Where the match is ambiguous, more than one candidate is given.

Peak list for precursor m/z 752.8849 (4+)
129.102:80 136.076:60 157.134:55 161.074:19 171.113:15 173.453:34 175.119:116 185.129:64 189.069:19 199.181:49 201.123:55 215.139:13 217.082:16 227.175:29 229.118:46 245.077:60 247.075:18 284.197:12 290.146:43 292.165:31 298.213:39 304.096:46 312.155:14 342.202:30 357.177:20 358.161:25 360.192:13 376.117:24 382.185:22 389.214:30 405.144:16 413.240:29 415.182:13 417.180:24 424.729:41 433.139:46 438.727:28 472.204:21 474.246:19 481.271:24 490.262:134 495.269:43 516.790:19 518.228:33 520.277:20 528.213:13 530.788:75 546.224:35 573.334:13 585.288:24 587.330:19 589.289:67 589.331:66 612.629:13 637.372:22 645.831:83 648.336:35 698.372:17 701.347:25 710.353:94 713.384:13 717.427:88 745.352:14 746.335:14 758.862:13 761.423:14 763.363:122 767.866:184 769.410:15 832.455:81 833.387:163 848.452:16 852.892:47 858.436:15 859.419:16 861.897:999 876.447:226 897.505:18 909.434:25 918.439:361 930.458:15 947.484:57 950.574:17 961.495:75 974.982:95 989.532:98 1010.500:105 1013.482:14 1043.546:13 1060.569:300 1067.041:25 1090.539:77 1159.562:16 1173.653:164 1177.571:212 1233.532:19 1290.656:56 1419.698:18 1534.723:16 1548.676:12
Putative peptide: YKDLQDIIAILGMDELSEEDKVTVDR
Assignment confidence: confident, 98%
Mods: none
Elemental formula: C130H214N32O47S
Monoisotopic mass: 3007.5060 Da
Precursor mass error: +1.5 ppm
Intensity explained: 89%
Backbone bonds with an ion: 23 of 25
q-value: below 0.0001
From protein: ATP synthase subunit beta (atpD, A0AA86AK08)
Neutral mass: 3007.510 Da
Residues the ladder does not order: Y1-K2, D3-L4
Fragment assignments:
imm(Y): 136.076
internal-IA-CO: 157.134
internal-GM-CO: 161.074
internal-LG: 171.113
y1: 175.119
internal-IA: 185.129
internal-GM: 189.069
internal-II-CO: 199.181
internal-LS: 201.123
internal-SE: 217.082
internal-II: 227.175
internal-DL: 229.118
internal-DE: 245.077
internal-MD: 247.075
internal-ILG: 284.197
y2: 290.146
b2: 292.165
internal-IIA: 298.213
internal-GMD: 304.096
internal-DII: 342.202
internal-DLQ: 357.177
internal-DEL: 358.161
internal-MDE: 376.117
b6^2: 382.185
y3: 389.214
internal-DIIA: 413.240
internal-LGMD: 417.180
internal-GMDE: 433.139
b7^2: 438.727
internal-DLQD: 472.204
y4: 490.262
b8^2: 495.269
b4: 520.277
b9^2: 530.788
b10^2: 587.330
y10^2: 589.289
y5: 589.331
y16^3: 612.629
y11^2: 645.831
b5: 648.336
y12-H2O^2: 701.347
y12^2: 710.353
y6: 717.427
b6-H2O: 745.352
b6-NH3: 746.335
y13-H2O^2: 758.862
b6: 763.363
y13^2: 767.866
y7: 832.455
y14^2: 833.387
a7: 848.452
y15-H2O^2: 852.892
b7-H2O: 858.436
b7-NH3: 859.419
y15^2: 861.897
b7: 876.447
y16-H2O^2: 909.434
y16^2: 918.439
y8: 961.495
y17^2: 974.982
b8: 989.532
y18^2: 1010.500
b9-NH3: 1043.546
b9: 1060.569
y19^2: 1067.041
y9: 1090.539
y10-H2O: 1159.562
b10: 1173.653
y10: 1177.571
y11: 1290.656
y12: 1419.698
y13: 1534.723

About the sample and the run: Species in the dataset: Sulfurospirillum multivorans and Sulfurospirillum cavolei NBRC 109482. The protein sample was treated with trypsin for digestion. Measured on Orbitrap Fusion (HCD).